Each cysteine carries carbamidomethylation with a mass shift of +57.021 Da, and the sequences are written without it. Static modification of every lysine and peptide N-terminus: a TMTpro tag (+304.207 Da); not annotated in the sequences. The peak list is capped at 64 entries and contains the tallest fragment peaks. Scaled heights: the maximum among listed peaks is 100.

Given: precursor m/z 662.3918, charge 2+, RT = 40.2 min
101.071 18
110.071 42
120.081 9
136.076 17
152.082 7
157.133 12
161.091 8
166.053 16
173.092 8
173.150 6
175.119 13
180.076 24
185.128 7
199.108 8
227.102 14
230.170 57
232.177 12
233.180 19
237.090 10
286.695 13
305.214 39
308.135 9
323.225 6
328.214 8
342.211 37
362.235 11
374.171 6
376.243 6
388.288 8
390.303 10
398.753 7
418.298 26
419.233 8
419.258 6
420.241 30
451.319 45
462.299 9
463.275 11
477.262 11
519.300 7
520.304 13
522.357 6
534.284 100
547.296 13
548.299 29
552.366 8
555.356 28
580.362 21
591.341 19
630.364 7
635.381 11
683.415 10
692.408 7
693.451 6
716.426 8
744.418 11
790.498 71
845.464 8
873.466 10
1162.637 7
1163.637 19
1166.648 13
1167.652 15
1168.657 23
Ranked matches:
- GGDPLEK [98%]
Theoretical neutral mass: 1322.7691 Da; Error: -0.0 ppm; Backbone bonds with an ion: 6 of 6; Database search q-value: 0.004
Marked peaks:
305.214,tag ion
362.235,b1
419.258,b2
451.319,y1
534.284,b3
580.362,y2
693.451,y3
716.426,a5
744.418,b5
790.498,y4
845.464,a6
873.466,b6

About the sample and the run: Organism: Homo sapiens. Proteolytic enzyme: trypsin. Acquisition details: instrument Q Exactive, fragmentation HCD.